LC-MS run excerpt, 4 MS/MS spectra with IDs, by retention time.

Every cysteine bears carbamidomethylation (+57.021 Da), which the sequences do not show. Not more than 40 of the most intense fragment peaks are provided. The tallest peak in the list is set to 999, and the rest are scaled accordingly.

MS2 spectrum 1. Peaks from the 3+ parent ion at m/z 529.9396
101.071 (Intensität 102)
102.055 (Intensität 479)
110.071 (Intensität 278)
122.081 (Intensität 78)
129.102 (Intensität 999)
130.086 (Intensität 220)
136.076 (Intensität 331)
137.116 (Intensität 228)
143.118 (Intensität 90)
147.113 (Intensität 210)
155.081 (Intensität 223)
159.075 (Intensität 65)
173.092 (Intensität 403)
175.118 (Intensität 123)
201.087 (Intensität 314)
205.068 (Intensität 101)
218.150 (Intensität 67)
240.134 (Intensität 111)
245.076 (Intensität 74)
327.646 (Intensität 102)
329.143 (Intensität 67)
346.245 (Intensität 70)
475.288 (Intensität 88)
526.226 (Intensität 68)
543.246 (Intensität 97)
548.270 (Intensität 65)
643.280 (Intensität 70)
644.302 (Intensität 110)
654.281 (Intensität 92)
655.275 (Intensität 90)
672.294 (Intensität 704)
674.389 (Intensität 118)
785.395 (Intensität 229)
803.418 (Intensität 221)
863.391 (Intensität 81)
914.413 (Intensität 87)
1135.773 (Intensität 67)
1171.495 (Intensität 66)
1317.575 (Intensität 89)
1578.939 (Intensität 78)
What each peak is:
- 147.113: y1 +K
- 218.150: y2 +A
- 346.245: y3 +K
- 475.288: y4 +E
- 674.389: y6 +AQ
- 803.418: y7 +E
- 543.246: b4
- 672.294: b5 +E
- 914.413: b7 +IE
- 129.102: y1-18
- 130.086: y1-17
- 526.226: b4-17
- 654.281: b5-18
- 655.275: b5-17
- 327.646: b5-18^2
- 101.071: a1
- 644.302: a5
- 329.143: int(EAQ)
- 102.055: immonium E
Likeliest peptide: QREEEIEAQEKAK
Confidence: 99%
Formula: C65H110N20O26
Precursor mass error: +4.4 ppm
Stretches of unproven order: Q1-E4, A8-Q9

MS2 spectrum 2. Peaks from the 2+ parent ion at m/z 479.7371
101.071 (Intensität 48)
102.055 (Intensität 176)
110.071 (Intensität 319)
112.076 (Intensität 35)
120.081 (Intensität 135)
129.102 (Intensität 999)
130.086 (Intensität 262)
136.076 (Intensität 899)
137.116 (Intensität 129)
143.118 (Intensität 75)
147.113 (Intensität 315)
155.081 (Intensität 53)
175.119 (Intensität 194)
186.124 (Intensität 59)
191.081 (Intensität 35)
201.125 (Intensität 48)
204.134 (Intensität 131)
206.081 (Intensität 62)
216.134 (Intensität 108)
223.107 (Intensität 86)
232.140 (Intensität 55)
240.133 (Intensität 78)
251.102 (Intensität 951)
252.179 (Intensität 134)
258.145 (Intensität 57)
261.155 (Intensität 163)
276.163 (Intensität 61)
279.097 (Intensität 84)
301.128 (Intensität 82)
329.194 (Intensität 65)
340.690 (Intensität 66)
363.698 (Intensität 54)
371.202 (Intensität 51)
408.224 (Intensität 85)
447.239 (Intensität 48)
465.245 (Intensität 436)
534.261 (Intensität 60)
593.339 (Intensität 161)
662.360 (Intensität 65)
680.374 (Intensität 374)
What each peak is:
- 147.113: y1 +K
- 204.134: y2 +G
- 261.155: y3 +G
- 408.224: y4 +F
- 465.245: y5 +G
- 593.339: y6 +K
- 680.374: y7 +S
- 340.690: y7^2
- 279.097: b2 +DY
- 129.102: y1-18
- 130.086: y1-17
- 186.124: y2-18
- 662.360: y7-18
- 251.102: a2
- 216.134: int(SK)
- 120.081: immonium F
- 136.076: immonium Y
Likeliest peptide: DYSKGFGGK
Confidence: 99%
Formula: C43H63N11O14
Precursor mass error: +4.2 ppm
Stretches of unproven order: D1-Y2

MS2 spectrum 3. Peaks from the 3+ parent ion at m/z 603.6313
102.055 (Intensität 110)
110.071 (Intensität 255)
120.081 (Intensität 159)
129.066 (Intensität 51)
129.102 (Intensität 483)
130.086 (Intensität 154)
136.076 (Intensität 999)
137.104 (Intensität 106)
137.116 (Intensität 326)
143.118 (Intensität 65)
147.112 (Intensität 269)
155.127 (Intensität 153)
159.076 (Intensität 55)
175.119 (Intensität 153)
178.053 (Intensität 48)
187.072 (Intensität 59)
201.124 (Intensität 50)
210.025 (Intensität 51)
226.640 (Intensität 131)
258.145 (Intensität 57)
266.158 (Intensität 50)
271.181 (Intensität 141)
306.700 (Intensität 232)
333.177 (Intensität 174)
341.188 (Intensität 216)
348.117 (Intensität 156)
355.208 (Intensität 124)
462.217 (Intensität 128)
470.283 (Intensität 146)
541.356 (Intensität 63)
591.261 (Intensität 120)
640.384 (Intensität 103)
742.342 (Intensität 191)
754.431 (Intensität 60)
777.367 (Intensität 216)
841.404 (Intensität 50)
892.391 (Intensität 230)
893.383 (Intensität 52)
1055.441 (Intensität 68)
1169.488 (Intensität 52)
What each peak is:
- 147.112: y1 +K
- 333.177: y3 +GE
- 462.217: y4 +E
- 591.261: y5 +E
- 777.367: y7 +SV
- 892.391: y8 +D
- 1055.441: y9 +Y
- 1169.488: y10 +N
- 470.283: b5
- 640.384: b7 +VA
- 754.431: b8 +N
- 129.102: y1-18
- 130.086: y1-17
- 258.145: y2-18
- 226.640: b5-18^2
- 159.076: int(EG-28)
- 187.072: int(EG)
- 102.055: immonium E
- 136.076: immonium Y
Likeliest peptide: RGGKAVANYDSVEEGEK
Confidence: 99%
Formula: C75H121N23O29
Precursor mass error: +1.1 ppm
Stretches of unproven order: R1-A5, V6-A7, S11-V12, G15-E16

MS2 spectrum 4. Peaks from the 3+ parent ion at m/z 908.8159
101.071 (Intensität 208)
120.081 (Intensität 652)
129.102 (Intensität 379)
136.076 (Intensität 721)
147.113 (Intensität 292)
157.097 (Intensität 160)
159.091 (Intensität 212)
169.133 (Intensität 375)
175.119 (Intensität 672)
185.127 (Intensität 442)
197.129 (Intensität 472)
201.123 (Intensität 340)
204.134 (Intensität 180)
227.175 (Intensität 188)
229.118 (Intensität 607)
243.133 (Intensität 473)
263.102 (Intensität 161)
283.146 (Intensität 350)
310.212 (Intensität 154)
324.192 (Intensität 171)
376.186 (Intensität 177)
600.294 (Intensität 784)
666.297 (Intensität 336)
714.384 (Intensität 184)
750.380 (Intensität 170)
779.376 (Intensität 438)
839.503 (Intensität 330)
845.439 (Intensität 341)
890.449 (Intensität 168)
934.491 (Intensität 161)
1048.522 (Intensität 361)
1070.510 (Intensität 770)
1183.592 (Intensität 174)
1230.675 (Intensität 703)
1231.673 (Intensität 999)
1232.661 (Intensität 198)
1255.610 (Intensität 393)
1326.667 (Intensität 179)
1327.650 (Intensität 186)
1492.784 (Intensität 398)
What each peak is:
- 175.119: y1 +R
- 666.297: y6
- 779.376: y7 +I
- 1070.510: y9 +YQ
- 1183.592: y10 +I
- 1492.784: y13 +PVL
- 750.380: b7
- 934.491: b9 +LA
- 1048.522: b10 +N
- 845.439: b8-18
- 310.212: int(PVL)
- 101.071: immonium Q
- 136.076: immonium Y
Likeliest peptide: AN[+0.9840]HAELILANPSPVLIYQISSSETR
Confidence: 90%
Formula: C120H194N32O40
Precursor mass error: +4.7 ppm
Stretches of unproven order: A1-I7, L8-A9, P11-S12, P13-L15, Y17-Q18, S20-T24

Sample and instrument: The analysed material came from Homo sapiens. Experimental condition: material: breast tumour tissue (FFPE) spiked with super-SILAC mix. Digest: trypsin. Fragmentation mode: HCD.